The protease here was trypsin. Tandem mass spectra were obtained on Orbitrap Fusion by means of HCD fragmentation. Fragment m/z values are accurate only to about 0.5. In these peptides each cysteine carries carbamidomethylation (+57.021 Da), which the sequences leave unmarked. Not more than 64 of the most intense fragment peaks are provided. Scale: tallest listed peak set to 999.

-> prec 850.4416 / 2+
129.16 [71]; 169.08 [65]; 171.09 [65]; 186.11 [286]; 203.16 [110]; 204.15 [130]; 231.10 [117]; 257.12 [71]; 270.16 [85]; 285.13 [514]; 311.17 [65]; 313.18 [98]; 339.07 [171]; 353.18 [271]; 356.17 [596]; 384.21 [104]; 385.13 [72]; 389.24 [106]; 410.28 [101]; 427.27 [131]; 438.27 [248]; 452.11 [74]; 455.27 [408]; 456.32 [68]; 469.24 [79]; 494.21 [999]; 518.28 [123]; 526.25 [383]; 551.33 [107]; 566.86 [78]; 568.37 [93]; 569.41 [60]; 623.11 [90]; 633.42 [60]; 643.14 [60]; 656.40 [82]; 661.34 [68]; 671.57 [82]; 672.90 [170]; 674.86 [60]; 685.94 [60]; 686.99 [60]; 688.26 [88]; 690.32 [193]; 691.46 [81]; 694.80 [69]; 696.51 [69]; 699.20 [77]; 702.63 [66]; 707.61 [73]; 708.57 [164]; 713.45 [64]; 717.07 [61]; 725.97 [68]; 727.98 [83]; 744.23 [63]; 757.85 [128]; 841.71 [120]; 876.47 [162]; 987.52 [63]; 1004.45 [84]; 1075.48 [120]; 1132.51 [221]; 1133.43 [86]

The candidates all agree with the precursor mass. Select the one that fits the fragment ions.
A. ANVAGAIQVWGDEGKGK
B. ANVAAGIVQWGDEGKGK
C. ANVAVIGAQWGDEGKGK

C

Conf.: high
Fragment matches:
m/z 204.15: y2
m/z 389.24: y4
m/z 518.28: y5
m/z 633.42: y6
m/z 690.32: y7
m/z 876.47: y8
m/z 1004.45: y9
m/z 1075.48: y10
m/z 1132.51: y11
m/z 566.86: y11++
m/z 672.90: y13++
m/z 708.57: y14++
m/z 757.85: y15++
m/z 186.11: b2
m/z 285.13: b3
m/z 356.17: b4
m/z 455.27: b5
m/z 568.37: b6
m/z 696.51: b8
m/z 129.16: y1-H2O
m/z 987.52: y9-NH3
m/z 169.08: b2-NH3
m/z 339.07: b4-NH3
m/z 438.27: b5-NH3
m/z 551.33: b6-NH3
m/z 257.12: a3
m/z 427.27: a5
m/z 841.71: p-H2O++
m/z 456.32: b5 isotope
m/z 691.46: y7 isotope
m/z 1133.43: y11 isotope